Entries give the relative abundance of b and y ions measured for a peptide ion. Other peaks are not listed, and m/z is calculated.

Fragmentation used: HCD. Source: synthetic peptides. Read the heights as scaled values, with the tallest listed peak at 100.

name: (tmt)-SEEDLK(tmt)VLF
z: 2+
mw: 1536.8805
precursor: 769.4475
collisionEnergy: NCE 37
    [166.086,1] y1
    [317.202,11] b1
    [446.245,17] b2
    [575.287,15] b3
    [580.832,100] b6^2
    [630.366,78] b7^2
    [686.908,60] b8^2
    [690.314,91] b4
    [735.497,13] y4
    [803.398,24] b5
    [848.581,34] y5
    [963.608,8] y6
    [1092.650,7] y7
    [1160.656,2] b6
    [1221.693,6] y8
//

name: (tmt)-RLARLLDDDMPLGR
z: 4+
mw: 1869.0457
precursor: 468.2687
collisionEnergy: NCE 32
    [175.119,14] y1
    [221.642,22] y4^2
    [232.140,7] y2
    [345.224,13] y3
    [356.568,21] b7^3
    [363.750,2] b4^2
    [394.910,19] b8^3
    [420.292,2] b5^2
    [433.252,100] b9^3
    [442.277,60] y4
    [476.933,12] b10^3
    [509.283,1] b11^3
    [534.348,4] b7^2
    [565.985,1] b13^3
    [573.318,10] y5
    [591.861,4] b8^2
    [649.375,49] b9^2
    [688.345,4] y6
    [714.895,10] b10^2
    [803.372,3] y7
//

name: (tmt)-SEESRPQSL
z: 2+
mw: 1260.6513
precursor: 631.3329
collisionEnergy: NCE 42
    [132.102,6] y1
    [219.134,9] y2
    [317.202,14] b1
    [347.193,3] y3
    [409.714,25] b5^2
    [444.245,27] y4
    [446.245,27] b2
    [458.240,2] b6^2
    [522.270,6] b7^2
    [565.786,7] b8^2
    [575.287,100] b3
    [600.346,3] y5
    [662.319,19] b4
    [687.378,32] y6
    [816.421,11] y7
    [818.421,3] b5
    [915.473,2] b6
    [945.464,7] y8
//

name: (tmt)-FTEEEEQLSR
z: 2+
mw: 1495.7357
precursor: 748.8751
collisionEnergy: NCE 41
    [175.119,100] y1
    [262.151,25] y2
    [375.235,16] y3
    [377.239,58] b1
    [478.286,31] b2
    [503.294,49] y4
    [607.329,59] b3
    [632.336,37] y5
    [736.371,74] b4
    [761.379,27] y6
    [865.414,73] b5
    [890.421,21] y7
    [994.457,43] b6
    [1019.464,9] y8
    [1120.512,19] y9
    [1122.515,17] b7
    [1235.599,1] b8
//

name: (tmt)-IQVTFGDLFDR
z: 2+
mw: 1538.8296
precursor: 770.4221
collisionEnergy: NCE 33
    [175.119,96] y1
    [290.146,5] y2
    [343.254,58] b1
    [437.214,5] y3
    [471.313,44] b2
    [550.298,100] y4
    [570.381,28] b3
    [665.325,3] y5
    [671.429,21] b4
    [722.347,7] y6
    [818.497,9] b5
    [869.415,8] y7
    [875.519,4] b6
    [970.463,18] y8
    [990.546,62] b7
    [1069.531,14] y9
    [1103.630,12] b8
    [1197.590,28] y10
    [1250.698,4] b9
    [1365.725,22] b10
//

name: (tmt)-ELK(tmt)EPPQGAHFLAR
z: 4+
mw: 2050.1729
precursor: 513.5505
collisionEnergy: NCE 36
    [175.119,12] y1
    [246.156,5] y2
    [322.187,29] y5^2
    [357.706,3] y6^2
    [386.217,4] y7^2
    [415.281,28] b3^2
    [472.297,3] b2
    [479.802,100] b4^2
    [498.772,5] y9^2
    [506.309,52] y4
    [515.964,6] b10^3
    [528.329,30] b5^2
    [547.299,11] y10^2
    [564.987,2] b11^3
    [576.855,2] b6^2
    [626.361,3] b13^3
    [640.884,14] b7^2
    [643.367,24] y5
    [669.395,35] b8^2
    [704.914,31] b9^2
    [714.405,5] y6
    [771.426,22] y7
    [773.443,3] b10^2
    [829.555,1] b3
    [899.485,7] y8
    [958.597,5] b4
    [996.537,8] y9
    [1093.590,3] y10
//

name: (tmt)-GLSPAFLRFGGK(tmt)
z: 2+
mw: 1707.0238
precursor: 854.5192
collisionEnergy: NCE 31
    [287.192,21] b1
    [376.276,70] y1
    [400.276,52] b2
    [433.297,6] y2
    [487.308,94] b3
    [490.319,9] y3
    [536.329,9] b8^2
    [611.369,27] y9^2
    [637.387,30] y4
    [654.885,15] y10^2
    [655.398,21] b5
    [666.885,12] b11^2
    [793.488,15] y5
    [802.466,15] b6
    [906.572,9] y6
    [915.550,12] b7
    [1053.641,15] y7
    [1071.651,15] b8
    [1124.678,9] y8
    [1221.731,100] y9
    [1308.763,58] y10
    [1421.847,12] y11
//

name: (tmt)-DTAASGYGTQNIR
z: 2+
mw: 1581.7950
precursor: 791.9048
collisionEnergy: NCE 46
    [175.119,89] y1
    [288.203,17] y2
    [345.197,100] b1
    [402.246,8] y3
    [446.245,56] b2
    [517.282,69] b3
    [530.305,9] y4
    [588.319,52] b4
    [631.352,5] y5
    [675.351,36] b5
    [688.374,11] y6
    [732.373,80] b6
    [851.437,4] y7
    [895.436,17] b7
    [908.458,12] y8
    [952.457,19] b8
    [995.490,10] y9
    [1053.505,4] b9
    [1066.528,6] y10
    [1137.565,6] y11
    [1181.564,2] b10
    [1238.612,16] y12
//

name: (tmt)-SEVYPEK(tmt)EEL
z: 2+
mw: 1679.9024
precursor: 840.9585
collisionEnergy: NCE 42
    [317.202,23] b1
    [446.245,100] b2
    [545.313,62] b3
    [646.369,4] b7^2
    [708.377,34] b4
    [710.890,4] b8^2
    [747.445,15] y4
    [775.411,2] b9^2
    [805.429,2] b5
    [876.488,5] y5
    [934.472,5] b6
    [973.540,27] y6
    [1136.604,8] y7
    [1235.672,2] y8
    [1364.715,1] y9
//

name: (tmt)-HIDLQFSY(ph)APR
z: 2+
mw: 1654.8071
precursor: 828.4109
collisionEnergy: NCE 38
    [175.119,28] y1
    [272.172,32] y2
    [343.209,11] y3
    [367.229,100] b1
    [418.745,19] b5^2
    [480.313,34] b2
    [492.279,7] b6^2
    [586.238,8] y4
    [595.340,80] b3
    [673.271,11] y5
    [708.424,18] b4
    [820.339,16] y6
    [836.483,26] b5
    [983.551,10] b6
    [1061.482,54] y8
    [1070.583,6] b7
    [1176.509,23] y9
    [1289.593,25] y10
    [1313.613,5] b8
    [1481.703,7] b10
//

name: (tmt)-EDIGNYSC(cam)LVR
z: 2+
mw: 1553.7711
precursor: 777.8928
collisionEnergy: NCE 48
    [175.119,69] y1
    [274.187,9] y2
    [359.213,34] b1
    [387.271,8] y3
    [456.224,3] y7^2
    [474.240,100] b2
    [547.302,5] y4
    [587.324,18] b3
    [634.334,5] y5
    [644.345,33] b4
    [758.388,57] b5
    [797.397,4] y6
    [921.452,7] b6
    [968.462,4] y8
    [1008.484,4] b7
    [1081.546,8] y9
    [1196.573,3] y10
//